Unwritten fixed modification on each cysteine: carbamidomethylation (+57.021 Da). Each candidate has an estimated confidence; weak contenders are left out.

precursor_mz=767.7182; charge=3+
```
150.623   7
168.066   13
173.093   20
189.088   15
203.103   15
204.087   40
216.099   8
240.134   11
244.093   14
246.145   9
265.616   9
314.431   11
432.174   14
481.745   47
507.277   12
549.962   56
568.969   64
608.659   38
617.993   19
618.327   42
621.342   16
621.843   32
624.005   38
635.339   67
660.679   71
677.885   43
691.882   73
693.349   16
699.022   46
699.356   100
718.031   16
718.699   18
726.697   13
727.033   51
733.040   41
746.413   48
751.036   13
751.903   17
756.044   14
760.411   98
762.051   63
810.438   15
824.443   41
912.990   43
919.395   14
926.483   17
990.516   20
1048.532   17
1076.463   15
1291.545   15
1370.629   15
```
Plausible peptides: {"KEDRRYNPPIIHQGFQDTS": "fairly high"}
Error: +1.3 ppm; Matched intensity: 28%; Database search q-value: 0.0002; Protein match: C-C motif chemokine 6 (Ccl6, P27784); Location: 29-47; Residues the ladder does not order: K1-N7, P8-I10, G14-F15, D17-S19
Fragment annotation: {"189.088": "y2-18", "240.134": "b2-18", "432.174": "y4-18", "481.745": "b7^2", "635.339": "b10^2", "691.882": "b11^2", "751.903": "b12-17^2", "760.411": "b12^2", "824.443": "b13^2", "919.395": "y8", "926.483": "b15^2", "990.516": "b16^2"}

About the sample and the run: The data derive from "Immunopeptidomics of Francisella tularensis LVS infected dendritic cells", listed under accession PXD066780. The samples were not digested with a protease. The measurements were made on Q Exactive.